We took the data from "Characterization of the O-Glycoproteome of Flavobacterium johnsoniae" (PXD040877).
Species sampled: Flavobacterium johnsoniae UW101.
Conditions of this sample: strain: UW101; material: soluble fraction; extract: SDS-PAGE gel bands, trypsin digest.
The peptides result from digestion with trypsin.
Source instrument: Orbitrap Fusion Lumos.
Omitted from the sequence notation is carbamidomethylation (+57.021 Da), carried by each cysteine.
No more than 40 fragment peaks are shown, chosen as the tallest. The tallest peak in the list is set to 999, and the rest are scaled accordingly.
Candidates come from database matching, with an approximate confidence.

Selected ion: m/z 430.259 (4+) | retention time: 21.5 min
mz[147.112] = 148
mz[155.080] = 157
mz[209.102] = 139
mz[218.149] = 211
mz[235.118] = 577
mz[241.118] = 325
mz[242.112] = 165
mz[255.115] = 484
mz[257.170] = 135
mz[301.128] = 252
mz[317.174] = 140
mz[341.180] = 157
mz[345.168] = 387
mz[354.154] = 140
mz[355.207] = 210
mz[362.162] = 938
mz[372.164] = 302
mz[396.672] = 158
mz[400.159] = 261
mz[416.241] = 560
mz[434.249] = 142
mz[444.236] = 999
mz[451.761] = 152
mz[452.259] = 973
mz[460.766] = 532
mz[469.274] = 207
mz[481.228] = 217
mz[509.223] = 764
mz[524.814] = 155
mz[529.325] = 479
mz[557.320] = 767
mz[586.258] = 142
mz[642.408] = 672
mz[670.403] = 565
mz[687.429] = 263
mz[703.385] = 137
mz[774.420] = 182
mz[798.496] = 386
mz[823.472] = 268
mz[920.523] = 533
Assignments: y1 147.112; int PG 155.080; int HA 209.102; y2 218.149; int PH 235.118; int PGS 242.112; a3 317.174; int PGSV 341.180; b3 345.168; y3 355.207; a4 416.241; y4-H2O 434.249; b4 444.236; y9-H2O²⁺ 451.761; y4 452.259; y9²⁺ 460.766; int PGSVK 469.274; y10²⁺ 524.814; a5 529.325; b5 557.320; a6 642.408; b6 670.403; y13²⁺ 687.429; b7 798.496; y8 823.472; y9 920.523
Top hit: RGMVIIKPGSVKPHAK (99%)
Modified residues: none; Formula: C77H136N24O18S; Calculated mass: 1717.0185 Da; Explained intensity: 69%; Bonds covered: 10 of 15; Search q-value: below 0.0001; From protein: Elongation factor Tu (tuf, A5FIJ9); Protein positions: 290-305; Organism: Flavobacterium johnsoniae; Measured neutral mass: 1717.007 Da